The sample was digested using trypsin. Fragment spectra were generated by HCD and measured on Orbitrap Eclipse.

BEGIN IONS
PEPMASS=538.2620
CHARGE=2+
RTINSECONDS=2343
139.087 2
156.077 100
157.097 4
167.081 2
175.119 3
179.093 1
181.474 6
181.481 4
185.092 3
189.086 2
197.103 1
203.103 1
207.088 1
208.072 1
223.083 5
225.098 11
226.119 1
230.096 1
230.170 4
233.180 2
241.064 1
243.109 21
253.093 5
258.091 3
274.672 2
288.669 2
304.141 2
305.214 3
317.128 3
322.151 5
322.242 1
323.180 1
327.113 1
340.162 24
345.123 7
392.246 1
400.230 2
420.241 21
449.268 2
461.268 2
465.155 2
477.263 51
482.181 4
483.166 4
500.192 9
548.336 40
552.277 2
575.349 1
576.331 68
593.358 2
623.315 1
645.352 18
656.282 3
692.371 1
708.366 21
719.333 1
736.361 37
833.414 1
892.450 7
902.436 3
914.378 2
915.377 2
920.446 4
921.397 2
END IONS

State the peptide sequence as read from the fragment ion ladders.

Neutral mass 1074.509 Da (precursor m/z 538.2620, 2+).

Stepping through the y ions from the C-terminus, beginning from water plus a proton (19.018):
y1 156.077: +137.059 = H
y2 243.109: +87.032 = S
y3 340.162: +97.053 = P
y4 500.192: +160.030 = C(+57.02)
y? 656.282: +156.090 = possibly R, or G + V
Subtracting the last y ion from MH+: 419.23 = D with the terminal +304.21

The b ions, taken from the N-terminus, build up from a proton (1.007):
b1 420.241: +419.234 = D with the terminal +304.21
b2 477.263: +57.022 = G
b3 576.331: +99.068 = V
b4 736.361: +160.030 = C(+57.02)
b5 833.414: +97.053 = P
b6 920.446: +87.032 = S
Last b ion to whole peptide (MH+, less water): 137.06 = H

[TMTpro]-DGVC[Carbamidomethyl]PSH, calculated mass 1074.509 Da, is the peptide that was matched.

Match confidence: 99%
Explained peaks: 156.077 = y1 | 243.109 = y2 | 340.162 = y3 | 500.192 = y4 | 656.282 = y6 | 420.241 = b1 | 477.263 = b2 | 576.331 = b3 | 736.361 = b4 | 833.414 = b5 | 920.446 = b6 | 225.098 = y2-H2O | 322.151 = y3-H2O | 482.181 = y4-H2O | 902.436 = b6-H2O | 392.246 = a1 | 449.268 = a2 | 548.336 = a3 | 708.366 = a4 | 892.450 = a6 | 157.097 = internal GV | 167.081 = internal PS-H2O | 185.092 = internal PS | 230.096 = internal C[Carbamidomethyl]P-CO | 258.091 = internal C[Carbamidomethyl]P | 317.128 = internal GVC[Carbamidomethyl] | 327.113 = internal C[Carbamidomethyl]PS-H2O | 345.123 = internal C[Carbamidomethyl]PS | 305.214 = intact tag